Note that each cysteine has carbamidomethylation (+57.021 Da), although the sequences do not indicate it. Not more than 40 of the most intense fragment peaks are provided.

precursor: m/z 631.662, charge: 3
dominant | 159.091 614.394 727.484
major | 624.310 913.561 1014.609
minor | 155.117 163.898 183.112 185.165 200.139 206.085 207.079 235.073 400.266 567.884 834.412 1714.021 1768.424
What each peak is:
- y_5, 614.39
- y_6, 727.48
- imm W, 159.09
- y_7, 913.56
- y_8, 1014.61
- y_3, 400.27
- b_2, 235.07
- a_2, 207.08
Assignment: M(+15.99)SLGNCSLTWITIRPK (0.90)
Modified residues: oxidation on M1 | Monoisotopic mass: 1891.9648 Da | Bonds covered: 6 of 15 | Taxon: Caenorhabditis elegans | Neutral mass: 1891.964 Da | Order not fixed by the main ion series: M1-S2, L3-L8, T12-I13, R14-K16

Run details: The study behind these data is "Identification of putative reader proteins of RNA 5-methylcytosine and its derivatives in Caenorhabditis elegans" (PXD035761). Taxonomy: Caenorhabditis elegans. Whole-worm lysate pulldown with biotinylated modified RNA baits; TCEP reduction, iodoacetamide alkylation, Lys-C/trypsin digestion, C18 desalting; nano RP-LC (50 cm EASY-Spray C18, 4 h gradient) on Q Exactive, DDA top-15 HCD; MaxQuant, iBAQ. The sample: material: whole worm lysate, RNA bait pulldown; time: gravid adult; medium: NGM plates with E. coli HB101. The protein sample was treated with trypsin for digestion. Acquisition instrument: Q Exactive. Processing: isotope clusters collapsed and converted to charge 1; other peaks left as measured.